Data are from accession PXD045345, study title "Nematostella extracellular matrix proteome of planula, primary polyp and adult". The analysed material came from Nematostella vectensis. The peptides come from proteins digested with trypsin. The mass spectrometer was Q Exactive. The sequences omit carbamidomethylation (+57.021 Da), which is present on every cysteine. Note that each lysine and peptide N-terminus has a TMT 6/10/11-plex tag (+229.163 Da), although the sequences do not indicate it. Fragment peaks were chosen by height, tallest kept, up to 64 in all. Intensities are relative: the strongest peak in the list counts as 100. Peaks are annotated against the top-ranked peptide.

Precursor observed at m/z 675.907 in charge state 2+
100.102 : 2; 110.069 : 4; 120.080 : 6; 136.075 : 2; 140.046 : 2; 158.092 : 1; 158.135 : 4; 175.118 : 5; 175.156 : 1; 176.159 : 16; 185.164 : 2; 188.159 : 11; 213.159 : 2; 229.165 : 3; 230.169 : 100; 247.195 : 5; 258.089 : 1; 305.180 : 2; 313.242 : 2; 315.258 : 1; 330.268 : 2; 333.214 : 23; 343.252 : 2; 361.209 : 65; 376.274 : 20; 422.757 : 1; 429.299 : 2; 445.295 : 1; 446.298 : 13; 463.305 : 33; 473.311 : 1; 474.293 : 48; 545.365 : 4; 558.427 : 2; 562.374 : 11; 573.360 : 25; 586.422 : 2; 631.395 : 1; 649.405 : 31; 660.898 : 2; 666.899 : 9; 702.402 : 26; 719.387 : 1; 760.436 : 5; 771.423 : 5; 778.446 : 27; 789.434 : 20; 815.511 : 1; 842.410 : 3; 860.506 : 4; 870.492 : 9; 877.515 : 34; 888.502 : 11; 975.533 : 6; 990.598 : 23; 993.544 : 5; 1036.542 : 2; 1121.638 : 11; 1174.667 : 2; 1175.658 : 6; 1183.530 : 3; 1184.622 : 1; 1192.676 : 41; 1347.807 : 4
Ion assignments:
185.164: int(IV-CO)
213.159: int(IV)
230.169: whole tag
333.214: a(1)
361.209: b(1)
376.274: y(1)
445.295: y(2)-H2O
446.298: a(2)
463.305: y(2)
474.293: b(2)
545.365: a(3)
562.374: y(3)
573.360: b(3)
631.395: y(4)-H2O
649.405: y(4)
666.899: parent-H2O^2+
702.402: b(4)
760.436: y(5)-H2O
771.423: b(5)-H2O
778.446: y(5)
789.434: b(5)
860.506: a(6)
870.492: b(6)-H2O
877.515: y(6)
888.502: b(6)
975.533: b(7)
990.598: y(7)
Candidate peptides:
  MIVESVSK, confident, 99%
Calculated mass: 1349.7994 Da | Explained intensity: 77% | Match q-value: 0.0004 | From protein: creatine kinase (I0FXJ1) | Protein positions: 767-774 | Measured neutral mass: 1349.799 Da